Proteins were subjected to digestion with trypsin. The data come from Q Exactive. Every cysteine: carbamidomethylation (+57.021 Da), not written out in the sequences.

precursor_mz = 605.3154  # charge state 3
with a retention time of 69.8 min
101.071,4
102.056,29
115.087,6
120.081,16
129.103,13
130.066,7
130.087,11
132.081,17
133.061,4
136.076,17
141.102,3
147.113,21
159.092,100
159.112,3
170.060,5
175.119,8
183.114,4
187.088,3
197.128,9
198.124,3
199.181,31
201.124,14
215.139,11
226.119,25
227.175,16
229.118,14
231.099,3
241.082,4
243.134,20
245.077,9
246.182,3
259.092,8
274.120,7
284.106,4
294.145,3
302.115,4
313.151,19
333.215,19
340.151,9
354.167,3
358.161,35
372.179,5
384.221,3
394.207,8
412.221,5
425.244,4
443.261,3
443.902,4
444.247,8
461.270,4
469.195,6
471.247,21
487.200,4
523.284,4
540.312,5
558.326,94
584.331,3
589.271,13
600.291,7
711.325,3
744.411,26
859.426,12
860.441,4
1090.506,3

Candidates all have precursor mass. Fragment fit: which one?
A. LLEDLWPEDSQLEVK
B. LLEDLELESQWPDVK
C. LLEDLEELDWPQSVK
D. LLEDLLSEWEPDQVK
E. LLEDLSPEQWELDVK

Choice C, LLEDLEELDWPQSVK. Matched b and y ions: 5 for A, 6 for B, 10 for C, 5 for D and 5 for E.

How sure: 99%
Identified fragments: 159.092: W immonium, 558.326: y5, 358.161: int LED, 199.181: a2, 102.056: E immonium, 744.411: y6, 226.119: int PQ, 147.113: y1, 471.247: b4, 243.134: int LE, 313.151: int PQS, 333.215: y3, 227.175: b2, 229.118: int DL, 201.124: int DL-CO, 129.103: y1-H2O, 859.426: y7, 215.139: int LE-CO, 130.087: y1-NH3, 340.151: int LED-H2O, 245.077: int ED, 259.092: int EE, 444.247: y4-NH3, 274.120: int DW-CO, 372.179: int LEE, 412.221: int PQSV, 540.312: y5-H2O, 461.270: y4, 302.115: int DW, 241.082: int EE-H2O, 101.071: Q immonium, 198.124: int PQ-CO, 246.182: y2, 584.331: b5, 354.167: int LEE-H2O, 231.099: int EE-CO, 443.261: y4-H2O